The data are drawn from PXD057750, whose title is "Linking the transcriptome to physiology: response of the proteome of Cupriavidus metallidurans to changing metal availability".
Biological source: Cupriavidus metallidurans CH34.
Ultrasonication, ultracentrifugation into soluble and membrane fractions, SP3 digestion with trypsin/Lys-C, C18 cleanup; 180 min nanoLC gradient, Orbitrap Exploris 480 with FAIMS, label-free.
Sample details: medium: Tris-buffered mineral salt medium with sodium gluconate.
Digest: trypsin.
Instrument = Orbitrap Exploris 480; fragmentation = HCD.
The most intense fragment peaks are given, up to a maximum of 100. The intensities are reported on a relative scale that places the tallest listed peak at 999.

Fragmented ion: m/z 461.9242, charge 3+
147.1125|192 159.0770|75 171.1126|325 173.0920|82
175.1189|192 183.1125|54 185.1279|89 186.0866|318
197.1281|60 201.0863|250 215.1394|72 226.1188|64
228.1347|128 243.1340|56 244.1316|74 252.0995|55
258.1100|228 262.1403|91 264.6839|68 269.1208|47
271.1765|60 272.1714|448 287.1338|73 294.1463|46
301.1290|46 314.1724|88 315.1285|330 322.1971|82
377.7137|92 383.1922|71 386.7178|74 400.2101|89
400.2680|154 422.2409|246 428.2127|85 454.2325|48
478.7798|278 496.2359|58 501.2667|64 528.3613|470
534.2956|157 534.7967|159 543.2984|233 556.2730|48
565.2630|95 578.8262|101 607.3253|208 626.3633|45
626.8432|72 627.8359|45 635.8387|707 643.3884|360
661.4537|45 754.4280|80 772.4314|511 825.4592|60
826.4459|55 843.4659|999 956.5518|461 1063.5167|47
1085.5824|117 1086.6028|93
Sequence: LGGAELAEDKKPR
Confidence: 99%
Modifications: none; Formula: C59H102N18O20; Precursor error: -0.7 ppm; Intensity explained: 84%; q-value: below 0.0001; Observed mass: 1382.751 Da; Stretches of unproven order: none
Annotated peaks:
843.4659: y7
635.8387: y12++
772.4314: y6
528.3613: y4
956.5518: y8
272.1714: y2
643.3884: y5
315.1285: internal-GGAE
171.1126: b2
186.0866: internal-GGA
478.7798: y8++
201.0863: internal-AE
422.2409: y7++
543.2984: y9++
258.1100: internal-GAE
607.3253: y11++
175.1189: y1
534.7967: y9-H2O++ M+1
534.2956: y9-H2O++
400.2680: y3
228.1347: b3
1085.5824: y9
578.8262: y10++
377.7137: y6-H2O++
185.1279: internal-LA
314.1724: internal-AEL
428.2127: b5
173.0920: internal-AE-CO
322.1971: y5++
754.4280: y6-H2O
386.7178: y6++
215.1394: internal-EL-CO
626.8432: y12-H2O++
264.6839: y4++
501.2667: internal-EDKK
825.4592: y7-H2O
243.1340: internal-EL
826.4459: y7-NH3
626.3633: y5-NH3